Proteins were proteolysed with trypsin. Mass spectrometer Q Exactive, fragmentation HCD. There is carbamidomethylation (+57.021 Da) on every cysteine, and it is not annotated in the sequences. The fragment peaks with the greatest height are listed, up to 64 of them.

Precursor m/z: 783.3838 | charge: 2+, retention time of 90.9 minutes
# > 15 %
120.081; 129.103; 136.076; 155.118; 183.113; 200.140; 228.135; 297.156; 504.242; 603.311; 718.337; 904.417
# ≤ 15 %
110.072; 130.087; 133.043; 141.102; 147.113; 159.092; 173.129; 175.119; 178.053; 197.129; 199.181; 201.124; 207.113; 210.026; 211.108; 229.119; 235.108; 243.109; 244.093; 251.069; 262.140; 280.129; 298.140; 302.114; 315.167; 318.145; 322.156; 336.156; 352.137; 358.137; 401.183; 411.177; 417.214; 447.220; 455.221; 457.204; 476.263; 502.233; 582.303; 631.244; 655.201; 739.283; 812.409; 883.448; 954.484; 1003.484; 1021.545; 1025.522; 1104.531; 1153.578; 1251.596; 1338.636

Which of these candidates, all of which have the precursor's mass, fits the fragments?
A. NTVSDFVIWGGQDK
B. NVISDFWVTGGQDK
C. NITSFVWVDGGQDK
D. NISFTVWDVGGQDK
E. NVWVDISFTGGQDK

NISFTVWDVGGQDK, labeled D.

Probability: 95%
Labelled peaks:
a2+ 200.140
y5+ 504.242
b2+ 228.135
y6+ 603.311
y8+ 904.417
b3-H2O+ 297.156
IS-H2O internal 183.113
immonium F 120.081
y1-H2O+ 129.103
y7+ 718.337
SFT-H2O internal 318.145
immonium W 159.092
y10+ 1104.531
y12+ 1338.636
y4+ 447.220
y2+ 262.140
y1+ 147.113
y9+ 1003.484
b3+ 315.167
IS internal 201.124
b2-NH3+ 211.108
SF internal 235.108
SF-CO internal 207.113
SFT internal 336.156
IS-CO internal 173.129
WD internal 302.114
y1-NH3+ 130.087
VWD internal 401.183
y11+ 1251.596
GGQD internal 358.137
TVWD internal 502.233
QD internal 244.093
GGQ internal 243.109
b3-NH3+ 298.140